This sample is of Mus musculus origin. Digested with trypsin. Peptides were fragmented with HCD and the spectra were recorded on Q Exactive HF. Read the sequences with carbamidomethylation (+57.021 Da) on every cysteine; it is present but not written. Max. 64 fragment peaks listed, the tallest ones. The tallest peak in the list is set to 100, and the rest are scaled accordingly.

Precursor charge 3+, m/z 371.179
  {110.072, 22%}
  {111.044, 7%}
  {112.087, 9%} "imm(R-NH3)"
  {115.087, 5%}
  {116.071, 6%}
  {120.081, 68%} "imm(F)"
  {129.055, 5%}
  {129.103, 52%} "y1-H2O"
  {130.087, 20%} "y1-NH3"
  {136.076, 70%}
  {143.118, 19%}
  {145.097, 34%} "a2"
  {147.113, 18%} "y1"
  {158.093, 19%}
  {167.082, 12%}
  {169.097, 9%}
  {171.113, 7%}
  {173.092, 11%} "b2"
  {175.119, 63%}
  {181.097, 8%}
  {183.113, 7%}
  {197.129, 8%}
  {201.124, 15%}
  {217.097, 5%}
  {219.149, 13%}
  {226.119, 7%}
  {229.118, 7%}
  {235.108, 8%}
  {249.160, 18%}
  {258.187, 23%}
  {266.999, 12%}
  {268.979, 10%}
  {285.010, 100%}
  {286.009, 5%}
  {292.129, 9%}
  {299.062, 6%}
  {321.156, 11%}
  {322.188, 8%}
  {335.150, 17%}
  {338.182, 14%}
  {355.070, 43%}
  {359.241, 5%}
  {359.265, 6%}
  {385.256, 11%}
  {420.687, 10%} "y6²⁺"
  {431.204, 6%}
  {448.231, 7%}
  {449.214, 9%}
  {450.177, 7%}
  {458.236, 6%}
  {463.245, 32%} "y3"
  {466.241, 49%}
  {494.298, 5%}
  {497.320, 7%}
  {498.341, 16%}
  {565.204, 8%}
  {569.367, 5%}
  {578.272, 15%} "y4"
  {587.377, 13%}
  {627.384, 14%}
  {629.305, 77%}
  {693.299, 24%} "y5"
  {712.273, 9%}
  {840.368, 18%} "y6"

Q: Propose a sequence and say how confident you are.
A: TAVFDDCRK
Conf.: very high

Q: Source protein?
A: Syntaxin-binding protein 3 (Stxbp3, Q60770), residues 20 to 28.

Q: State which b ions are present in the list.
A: b2.